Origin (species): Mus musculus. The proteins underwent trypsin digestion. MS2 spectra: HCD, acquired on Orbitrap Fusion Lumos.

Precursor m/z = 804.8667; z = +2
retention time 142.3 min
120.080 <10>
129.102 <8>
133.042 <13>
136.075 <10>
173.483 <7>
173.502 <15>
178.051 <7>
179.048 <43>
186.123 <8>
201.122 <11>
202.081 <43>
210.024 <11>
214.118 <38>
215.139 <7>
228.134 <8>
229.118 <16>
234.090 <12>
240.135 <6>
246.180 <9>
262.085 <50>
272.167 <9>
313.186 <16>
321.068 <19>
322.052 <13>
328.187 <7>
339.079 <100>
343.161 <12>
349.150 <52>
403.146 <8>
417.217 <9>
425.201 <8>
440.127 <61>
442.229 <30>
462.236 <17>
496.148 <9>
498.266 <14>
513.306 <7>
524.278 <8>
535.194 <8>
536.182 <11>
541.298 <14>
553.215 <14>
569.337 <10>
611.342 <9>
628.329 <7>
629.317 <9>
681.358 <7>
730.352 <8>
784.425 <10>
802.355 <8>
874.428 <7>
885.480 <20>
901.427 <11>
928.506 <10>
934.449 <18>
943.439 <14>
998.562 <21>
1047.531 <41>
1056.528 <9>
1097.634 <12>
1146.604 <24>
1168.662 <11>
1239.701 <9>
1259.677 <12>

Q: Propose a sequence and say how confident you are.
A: VNVEVSAEDLLTC(+57.02)C(+57.02)
Estimated probability: 0.99
Could also be: nothing close

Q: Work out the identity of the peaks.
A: 179.05 (y1), 339.08 (y2), 440.13 (y3), 553.22 (y4), 214.12 (b2), 313.19 (b3), 442.23 (b4), 541.30 (b5), 628.33 (b6), 943.44 (b9), 1056.53 (b10), 321.07 (y2-H2O), 535.19 (y4-H2O), 425.20 (b4-NH3), 524.28 (b5-NH3), 681.36 (b7-H2O), 186.12 (a2), 513.31 (a5), 328.19 (internal VEV), 343.16 (internal NVE), 403.15 (internal SAED), 133.04 (imm. C(cam))

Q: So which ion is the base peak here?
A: At m/z 339.079 the ion is y2, which denotes the last 2 residues (CC), charge 1+.